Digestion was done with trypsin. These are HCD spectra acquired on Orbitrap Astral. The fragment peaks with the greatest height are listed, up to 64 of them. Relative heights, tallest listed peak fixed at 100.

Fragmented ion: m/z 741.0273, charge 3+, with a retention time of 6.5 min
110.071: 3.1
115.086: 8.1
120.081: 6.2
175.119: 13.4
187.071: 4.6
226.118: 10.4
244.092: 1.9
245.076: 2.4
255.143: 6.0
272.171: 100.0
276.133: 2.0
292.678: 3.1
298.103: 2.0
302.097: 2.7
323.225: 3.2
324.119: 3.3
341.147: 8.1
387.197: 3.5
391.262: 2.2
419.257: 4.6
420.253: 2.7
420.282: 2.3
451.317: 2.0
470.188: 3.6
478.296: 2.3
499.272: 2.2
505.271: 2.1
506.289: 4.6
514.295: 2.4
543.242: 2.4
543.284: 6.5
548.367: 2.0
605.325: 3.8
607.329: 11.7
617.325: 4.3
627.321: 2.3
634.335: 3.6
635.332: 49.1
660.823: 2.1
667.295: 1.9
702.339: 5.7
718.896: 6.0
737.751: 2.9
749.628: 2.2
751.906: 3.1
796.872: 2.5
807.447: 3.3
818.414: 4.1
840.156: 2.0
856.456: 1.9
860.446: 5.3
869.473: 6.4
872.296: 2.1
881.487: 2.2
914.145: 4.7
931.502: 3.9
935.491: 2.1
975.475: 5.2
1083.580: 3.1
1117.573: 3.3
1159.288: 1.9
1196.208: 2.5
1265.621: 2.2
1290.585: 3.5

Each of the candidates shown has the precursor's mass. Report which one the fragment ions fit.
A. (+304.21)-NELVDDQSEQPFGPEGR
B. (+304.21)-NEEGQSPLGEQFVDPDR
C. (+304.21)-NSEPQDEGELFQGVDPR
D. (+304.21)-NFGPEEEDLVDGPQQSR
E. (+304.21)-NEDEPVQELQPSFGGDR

Candidate C. Totals of matched b and y ions: 2 for A, 3 for B, 13 for C, 2 for D and 3 for E.

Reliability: 0.99
Peaks accounted for:
y1 175.119
y2 272.171
y3 387.197
y5 543.284
y7 818.414
y8 931.502
y10 1117.573
b1 419.257
b2 506.289
b3 635.332
b5 860.446
b6 975.475
b9 1290.585
y2-NH3 255.143
b3-H2O 617.325
a1 391.262
a2 478.296
a3 607.329
internal EG 187.071
internal PQ 226.118
internal QD 244.092
internal DE 245.076
internal FQ 276.133
internal DEG 302.097
internal PQD 341.147
internal EPQD 470.188
imm F 120.081